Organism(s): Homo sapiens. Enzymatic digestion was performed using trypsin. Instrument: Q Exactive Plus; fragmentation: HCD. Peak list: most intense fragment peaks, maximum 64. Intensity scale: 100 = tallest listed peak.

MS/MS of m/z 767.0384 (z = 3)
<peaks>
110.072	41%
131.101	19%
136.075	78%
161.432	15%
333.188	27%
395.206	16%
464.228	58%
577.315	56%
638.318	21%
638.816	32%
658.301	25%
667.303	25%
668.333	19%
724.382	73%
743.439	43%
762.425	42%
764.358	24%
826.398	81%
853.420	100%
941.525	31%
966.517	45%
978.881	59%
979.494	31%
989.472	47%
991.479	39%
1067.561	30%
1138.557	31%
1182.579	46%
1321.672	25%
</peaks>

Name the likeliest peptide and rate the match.
* LRPDAN[+0.9840]SAYQDTLEFLMASR, strong, 90%

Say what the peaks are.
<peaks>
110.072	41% unassigned
131.101	19% unassigned
136.075	78% immonium Y
161.432	15% unassigned
333.188	27% y3
395.206	16% unassigned
464.228	58% y4
577.315	56% y5
638.318	21% unassigned
638.816	32% unassigned
658.301	25% b12-H2O++
667.303	25% b12++
668.333	19% b6
724.382	73% y6
743.439	43% unassigned
762.425	42% unassigned
764.358	24% y13-NH3++
826.398	81% b8
853.420	100% y7
941.525	31% unassigned
966.517	45% y8
978.881	59% unassigned
979.494	31% unassigned
989.472	47% b9
991.479	39% unassigned
1067.561	30% y9
1138.557	31% unassigned
1182.579	46% y10
1321.672	25% unassigned
</peaks>

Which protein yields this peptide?
FERM, ARHGEF and pleckstrin domain-containing protein 1 (FARP1, Q9Y4F1), residues 280 to 299.